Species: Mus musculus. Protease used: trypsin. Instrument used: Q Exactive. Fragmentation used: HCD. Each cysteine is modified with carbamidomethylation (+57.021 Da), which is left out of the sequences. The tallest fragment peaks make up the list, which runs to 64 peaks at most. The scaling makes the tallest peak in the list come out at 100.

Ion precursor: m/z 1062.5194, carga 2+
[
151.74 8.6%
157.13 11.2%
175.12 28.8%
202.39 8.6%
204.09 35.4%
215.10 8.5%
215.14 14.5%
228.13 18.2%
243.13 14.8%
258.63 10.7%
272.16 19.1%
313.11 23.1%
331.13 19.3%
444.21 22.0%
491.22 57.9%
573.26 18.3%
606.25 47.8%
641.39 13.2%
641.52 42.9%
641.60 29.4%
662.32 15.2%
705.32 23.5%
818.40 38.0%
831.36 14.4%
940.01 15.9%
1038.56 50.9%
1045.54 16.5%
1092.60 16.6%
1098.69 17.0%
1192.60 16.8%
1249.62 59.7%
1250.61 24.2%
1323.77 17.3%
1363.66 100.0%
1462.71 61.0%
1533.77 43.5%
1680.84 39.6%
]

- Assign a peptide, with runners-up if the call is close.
  GDSALFAVNGFNILVDGGSDR - high, 99%

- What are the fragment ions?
    1363.66 y13
  1462.71 y14
  1249.62 y12
  491.22 y5
  606.25 y6
  1533.77 y15
  1680.84 y16
  818.40 y8
  175.12 y1
  705.32 y7
  313.11 b4-H2O
  444.21 b5
  331.13 b4
  272.16 internal SAL
  573.26 b6-H2O
  228.13 internal NI
  1192.60 y11
  1045.54 y10
  662.32 b7
  215.10 internal VD

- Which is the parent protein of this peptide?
  Microtubule-associated protein 1A (Map1a, Q9QYR6), residues 48 to 68.